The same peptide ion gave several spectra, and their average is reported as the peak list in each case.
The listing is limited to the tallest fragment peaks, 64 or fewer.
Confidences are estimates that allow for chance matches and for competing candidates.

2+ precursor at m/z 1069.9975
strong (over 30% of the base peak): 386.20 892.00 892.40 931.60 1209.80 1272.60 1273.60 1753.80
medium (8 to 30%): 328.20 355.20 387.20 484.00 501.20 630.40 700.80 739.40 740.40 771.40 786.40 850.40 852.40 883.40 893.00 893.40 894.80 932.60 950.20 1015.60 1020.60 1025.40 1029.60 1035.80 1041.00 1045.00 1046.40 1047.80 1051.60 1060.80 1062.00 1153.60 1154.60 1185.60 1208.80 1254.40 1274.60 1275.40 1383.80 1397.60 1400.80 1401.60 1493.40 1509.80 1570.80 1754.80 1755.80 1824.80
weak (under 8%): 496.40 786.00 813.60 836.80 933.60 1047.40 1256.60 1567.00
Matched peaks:
y4: 386.20
y5 +D: 501.20
y6 +E: 630.40
y8 +WD: 931.60
y9 +D: 1046.40
y11 +PE: 1272.60
y12 +K: 1400.80
y12²⁺: 700.80
y14 +AV: 1570.80
y14²⁺: 786.00
y16²⁺ +PD: 892.00
b7: 739.40
b11: 1208.80
b13 +WD: 1509.80
b15 +ED: 1753.80
b16 +A: 1824.80
b8-NH3: 850.40
y4+i: 387.20
b7+i: 740.40
y8+i: 932.60
y9+i: 1047.40
y11+i: 1273.60
b15+i: 1754.80
Top candidate: IQDPDAVKPEDWDEDAPAK - very strong, 99%
PTMs: none
Molecular formula: C93H139N23O35
Order taken from the database: I1-D3, P4-D5, A6-V7, P9-E10, W12-D13, P17-K19

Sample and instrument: Material from Danio rerio was analysed. Fragmentation by CID. The fragment scans are low resolution (about ±0.5 m/z).